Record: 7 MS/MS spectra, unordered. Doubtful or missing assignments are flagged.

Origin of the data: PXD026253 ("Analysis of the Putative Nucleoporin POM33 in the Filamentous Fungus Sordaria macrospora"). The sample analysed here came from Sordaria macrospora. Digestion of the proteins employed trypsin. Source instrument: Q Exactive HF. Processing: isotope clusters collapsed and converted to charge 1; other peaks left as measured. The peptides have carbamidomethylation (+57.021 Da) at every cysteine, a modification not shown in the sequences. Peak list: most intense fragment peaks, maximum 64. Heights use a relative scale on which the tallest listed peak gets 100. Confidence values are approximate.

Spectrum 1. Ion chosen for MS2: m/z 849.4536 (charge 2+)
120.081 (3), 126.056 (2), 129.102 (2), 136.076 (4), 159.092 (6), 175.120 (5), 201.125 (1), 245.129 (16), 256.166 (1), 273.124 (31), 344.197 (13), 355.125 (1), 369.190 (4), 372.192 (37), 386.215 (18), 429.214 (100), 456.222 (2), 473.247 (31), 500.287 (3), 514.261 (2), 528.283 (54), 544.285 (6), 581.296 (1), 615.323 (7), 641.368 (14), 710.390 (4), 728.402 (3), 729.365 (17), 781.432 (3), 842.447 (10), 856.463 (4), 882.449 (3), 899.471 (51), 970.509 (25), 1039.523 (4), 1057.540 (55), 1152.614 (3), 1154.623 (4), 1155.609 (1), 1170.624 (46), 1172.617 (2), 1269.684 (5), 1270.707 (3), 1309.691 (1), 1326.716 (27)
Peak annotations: nothing assigned
Best match: unidentified

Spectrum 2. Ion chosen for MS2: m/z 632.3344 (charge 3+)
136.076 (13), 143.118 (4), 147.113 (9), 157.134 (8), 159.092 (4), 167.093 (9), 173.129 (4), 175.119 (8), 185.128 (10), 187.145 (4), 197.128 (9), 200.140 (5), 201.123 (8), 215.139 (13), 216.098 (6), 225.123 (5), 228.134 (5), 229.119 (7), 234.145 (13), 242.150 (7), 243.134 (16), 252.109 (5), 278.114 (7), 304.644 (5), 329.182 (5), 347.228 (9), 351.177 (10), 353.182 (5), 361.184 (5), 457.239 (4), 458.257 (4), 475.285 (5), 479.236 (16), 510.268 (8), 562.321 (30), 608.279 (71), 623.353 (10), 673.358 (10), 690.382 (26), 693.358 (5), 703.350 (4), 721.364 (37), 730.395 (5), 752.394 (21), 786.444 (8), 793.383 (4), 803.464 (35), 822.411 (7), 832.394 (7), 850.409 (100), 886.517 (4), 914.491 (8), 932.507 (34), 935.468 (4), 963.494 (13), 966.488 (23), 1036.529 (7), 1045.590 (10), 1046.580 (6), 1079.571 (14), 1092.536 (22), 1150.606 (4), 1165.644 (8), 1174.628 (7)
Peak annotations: nothing assigned
Best match: unknown

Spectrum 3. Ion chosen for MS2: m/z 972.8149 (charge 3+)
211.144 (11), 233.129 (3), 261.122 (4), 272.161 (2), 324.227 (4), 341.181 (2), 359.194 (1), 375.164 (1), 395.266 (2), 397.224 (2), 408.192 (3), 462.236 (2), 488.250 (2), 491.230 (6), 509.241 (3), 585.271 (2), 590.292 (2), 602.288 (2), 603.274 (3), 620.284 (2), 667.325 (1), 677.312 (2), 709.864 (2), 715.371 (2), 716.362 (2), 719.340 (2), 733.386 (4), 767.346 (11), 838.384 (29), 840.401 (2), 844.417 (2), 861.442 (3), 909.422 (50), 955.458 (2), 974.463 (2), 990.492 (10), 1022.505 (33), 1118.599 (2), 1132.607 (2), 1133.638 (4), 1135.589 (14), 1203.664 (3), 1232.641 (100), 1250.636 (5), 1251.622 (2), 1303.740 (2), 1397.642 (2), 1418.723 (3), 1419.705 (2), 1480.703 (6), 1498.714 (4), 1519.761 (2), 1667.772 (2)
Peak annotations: nothing assigned
Best match: no confident match

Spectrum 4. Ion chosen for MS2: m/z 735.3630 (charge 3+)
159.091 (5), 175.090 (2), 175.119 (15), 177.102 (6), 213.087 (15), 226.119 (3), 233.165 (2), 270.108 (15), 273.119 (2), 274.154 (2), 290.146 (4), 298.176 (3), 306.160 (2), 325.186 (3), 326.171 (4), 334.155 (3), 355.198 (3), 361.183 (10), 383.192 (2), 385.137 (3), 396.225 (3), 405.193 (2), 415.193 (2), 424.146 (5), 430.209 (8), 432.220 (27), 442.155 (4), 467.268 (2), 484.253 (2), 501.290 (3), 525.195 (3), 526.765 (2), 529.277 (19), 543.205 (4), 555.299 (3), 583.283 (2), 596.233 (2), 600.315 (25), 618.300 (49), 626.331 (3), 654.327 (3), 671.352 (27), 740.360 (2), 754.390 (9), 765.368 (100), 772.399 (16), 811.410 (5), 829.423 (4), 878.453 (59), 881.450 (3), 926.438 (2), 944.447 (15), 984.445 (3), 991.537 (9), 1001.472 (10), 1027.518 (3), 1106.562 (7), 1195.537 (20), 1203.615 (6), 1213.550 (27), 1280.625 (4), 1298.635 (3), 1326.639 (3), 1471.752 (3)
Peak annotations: nothing assigned
Best match: no peptide assigned

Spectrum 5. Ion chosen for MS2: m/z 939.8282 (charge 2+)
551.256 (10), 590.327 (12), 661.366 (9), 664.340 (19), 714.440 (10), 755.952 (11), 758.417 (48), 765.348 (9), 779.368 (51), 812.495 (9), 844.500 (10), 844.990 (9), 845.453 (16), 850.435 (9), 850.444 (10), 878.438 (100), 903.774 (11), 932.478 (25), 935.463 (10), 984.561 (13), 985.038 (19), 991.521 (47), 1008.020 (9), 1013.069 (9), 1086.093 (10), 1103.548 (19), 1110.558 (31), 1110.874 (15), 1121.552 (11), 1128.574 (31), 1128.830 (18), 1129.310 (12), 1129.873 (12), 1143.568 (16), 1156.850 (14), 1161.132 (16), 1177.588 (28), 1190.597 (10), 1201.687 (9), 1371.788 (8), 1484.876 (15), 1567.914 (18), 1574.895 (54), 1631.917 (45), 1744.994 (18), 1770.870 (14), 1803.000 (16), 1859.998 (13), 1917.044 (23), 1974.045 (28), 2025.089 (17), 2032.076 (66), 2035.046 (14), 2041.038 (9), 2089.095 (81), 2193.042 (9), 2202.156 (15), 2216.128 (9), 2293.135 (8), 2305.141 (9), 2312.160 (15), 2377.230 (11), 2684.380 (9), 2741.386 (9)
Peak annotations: nothing assigned
Best match: not identified

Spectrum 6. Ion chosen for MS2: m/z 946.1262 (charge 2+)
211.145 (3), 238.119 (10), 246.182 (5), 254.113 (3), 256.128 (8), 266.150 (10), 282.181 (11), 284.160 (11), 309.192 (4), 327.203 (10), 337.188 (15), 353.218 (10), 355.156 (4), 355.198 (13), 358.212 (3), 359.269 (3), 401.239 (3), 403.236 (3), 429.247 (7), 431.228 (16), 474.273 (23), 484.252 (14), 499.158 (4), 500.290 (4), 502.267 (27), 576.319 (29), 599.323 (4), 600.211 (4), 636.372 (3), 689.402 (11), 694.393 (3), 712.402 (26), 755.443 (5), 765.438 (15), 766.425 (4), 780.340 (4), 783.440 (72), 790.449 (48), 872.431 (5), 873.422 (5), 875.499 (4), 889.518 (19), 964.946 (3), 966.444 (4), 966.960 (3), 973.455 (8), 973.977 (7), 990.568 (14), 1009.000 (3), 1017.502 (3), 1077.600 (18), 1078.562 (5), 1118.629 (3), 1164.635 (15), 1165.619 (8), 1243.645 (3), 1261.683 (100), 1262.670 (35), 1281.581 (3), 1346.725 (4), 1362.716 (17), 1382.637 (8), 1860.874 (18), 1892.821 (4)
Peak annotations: nothing assigned
Best match: none found

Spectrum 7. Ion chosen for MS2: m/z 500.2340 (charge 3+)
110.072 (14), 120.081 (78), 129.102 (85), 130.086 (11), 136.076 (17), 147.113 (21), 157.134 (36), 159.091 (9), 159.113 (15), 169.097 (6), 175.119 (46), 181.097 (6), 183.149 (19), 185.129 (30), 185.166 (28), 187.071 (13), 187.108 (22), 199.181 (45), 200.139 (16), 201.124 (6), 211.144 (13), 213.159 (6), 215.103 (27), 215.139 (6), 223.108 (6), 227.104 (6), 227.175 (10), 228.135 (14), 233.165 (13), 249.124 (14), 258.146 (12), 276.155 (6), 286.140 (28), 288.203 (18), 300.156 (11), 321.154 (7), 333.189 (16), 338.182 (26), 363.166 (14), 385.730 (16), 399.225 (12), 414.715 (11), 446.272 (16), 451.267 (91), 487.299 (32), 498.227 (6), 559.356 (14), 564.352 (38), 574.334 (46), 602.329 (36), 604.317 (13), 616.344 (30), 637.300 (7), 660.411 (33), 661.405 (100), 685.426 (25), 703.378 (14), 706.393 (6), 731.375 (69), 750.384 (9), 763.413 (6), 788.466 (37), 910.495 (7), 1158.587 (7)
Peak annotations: nothing assigned
Best match: no peptide assigned